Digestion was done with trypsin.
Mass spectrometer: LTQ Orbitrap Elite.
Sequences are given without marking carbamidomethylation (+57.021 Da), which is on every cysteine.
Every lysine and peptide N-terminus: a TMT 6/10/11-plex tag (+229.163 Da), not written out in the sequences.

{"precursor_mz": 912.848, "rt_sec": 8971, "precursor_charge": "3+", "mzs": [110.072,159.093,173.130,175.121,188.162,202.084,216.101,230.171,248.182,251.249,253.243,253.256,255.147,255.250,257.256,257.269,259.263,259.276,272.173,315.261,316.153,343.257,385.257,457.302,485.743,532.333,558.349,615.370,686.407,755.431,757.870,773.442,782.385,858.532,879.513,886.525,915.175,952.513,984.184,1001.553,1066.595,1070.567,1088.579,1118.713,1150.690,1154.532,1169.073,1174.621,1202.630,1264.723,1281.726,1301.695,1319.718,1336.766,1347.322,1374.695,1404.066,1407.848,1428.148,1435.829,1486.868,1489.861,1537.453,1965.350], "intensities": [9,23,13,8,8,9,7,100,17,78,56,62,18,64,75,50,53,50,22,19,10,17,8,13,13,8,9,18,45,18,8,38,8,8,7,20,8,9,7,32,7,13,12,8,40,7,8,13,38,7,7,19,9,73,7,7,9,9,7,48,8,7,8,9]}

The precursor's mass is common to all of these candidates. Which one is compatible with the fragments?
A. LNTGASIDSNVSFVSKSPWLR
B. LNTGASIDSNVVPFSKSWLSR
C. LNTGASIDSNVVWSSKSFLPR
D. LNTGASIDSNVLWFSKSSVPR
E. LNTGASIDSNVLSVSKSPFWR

C: LNTGASIDSNVVWSSKSFLPR.

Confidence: firm
Peaks accounted for: immonium W at 159.093 | y1 at 175.121 | SN internal at 202.084 | NT internal at 216.101 | tag ion at 230.171 | y2-17 at 255.147 | y2 at 272.173 | a1 at 315.261 | SID internal at 316.153 | b1 at 343.257 | y3 at 385.257 | b2 at 457.302 | y4 at 532.333 | b3 at 558.349 | b4 at 615.370 | b5 at 686.407 | b6-18 at 755.431 | b6 at 773.442 | a7 at 858.532 | b7 at 886.525 | b8 at 1001.553 | b9-18 at 1070.567 | b9 at 1088.579 | y8 at 1150.690 | b10 at 1202.630 | b20^2 at 1281.726 | b11 at 1301.695 | y9 at 1336.766 | y10 at 1435.829